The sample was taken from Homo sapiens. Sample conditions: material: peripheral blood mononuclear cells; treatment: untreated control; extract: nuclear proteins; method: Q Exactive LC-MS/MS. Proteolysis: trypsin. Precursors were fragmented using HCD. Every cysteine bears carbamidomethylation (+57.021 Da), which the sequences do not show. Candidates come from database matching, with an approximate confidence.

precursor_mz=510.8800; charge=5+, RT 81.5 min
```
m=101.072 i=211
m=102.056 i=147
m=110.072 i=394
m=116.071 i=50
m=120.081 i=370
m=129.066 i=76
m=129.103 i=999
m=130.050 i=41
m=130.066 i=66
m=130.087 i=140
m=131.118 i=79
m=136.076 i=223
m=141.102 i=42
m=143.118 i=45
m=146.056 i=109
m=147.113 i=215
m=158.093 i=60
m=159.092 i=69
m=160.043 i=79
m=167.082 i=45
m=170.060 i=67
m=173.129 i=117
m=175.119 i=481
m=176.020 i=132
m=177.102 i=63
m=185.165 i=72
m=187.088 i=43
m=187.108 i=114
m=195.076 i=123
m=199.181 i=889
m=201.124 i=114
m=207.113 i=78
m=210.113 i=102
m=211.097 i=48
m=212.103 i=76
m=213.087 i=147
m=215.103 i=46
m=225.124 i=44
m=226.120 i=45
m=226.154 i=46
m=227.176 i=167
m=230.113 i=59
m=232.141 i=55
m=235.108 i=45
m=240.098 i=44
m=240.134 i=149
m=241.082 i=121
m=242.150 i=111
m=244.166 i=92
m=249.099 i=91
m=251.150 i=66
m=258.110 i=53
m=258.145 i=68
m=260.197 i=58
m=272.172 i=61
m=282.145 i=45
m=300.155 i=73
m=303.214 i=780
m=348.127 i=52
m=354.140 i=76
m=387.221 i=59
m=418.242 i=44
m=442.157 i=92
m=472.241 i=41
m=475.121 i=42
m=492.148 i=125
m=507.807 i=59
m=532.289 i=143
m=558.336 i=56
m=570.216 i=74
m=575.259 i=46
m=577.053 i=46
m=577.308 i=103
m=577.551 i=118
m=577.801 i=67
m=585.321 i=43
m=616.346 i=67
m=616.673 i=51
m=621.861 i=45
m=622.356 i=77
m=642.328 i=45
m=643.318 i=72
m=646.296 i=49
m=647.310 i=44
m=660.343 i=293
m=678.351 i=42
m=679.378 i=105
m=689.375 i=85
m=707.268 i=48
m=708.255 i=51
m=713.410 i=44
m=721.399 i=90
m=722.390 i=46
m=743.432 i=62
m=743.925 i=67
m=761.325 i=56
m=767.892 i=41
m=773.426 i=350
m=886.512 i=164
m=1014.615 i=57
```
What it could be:
1) LIQESDQHLKDVEKILQNDKR isolated at M+1, probability 0.90
Molecular formula: C109H185N33O37
Matched intensity: 40%
Organism: Homo sapiens
Precursor neutral mass: 2549.364 Da (M+1 peak)
Peaks accounted for:
ion	m/z
imm(Q)	101.07
imm(E)	102.06
imm(H)	110.07
y1-NH3	158.09
y1	175.12
a2	199.18
b2	227.18
y2	303.21
y6^2	387.22
y3	418.24
internal KDVE	472.24
y8^2	507.81
y4	532.29
y10^2	621.86
y5-H2O	642.33
y5-NH3	643.32
y5	660.34
y11^2	679.38
y17^3	689.38
y12^2	743.43
y6	773.43
y7	886.51
y8	1014.62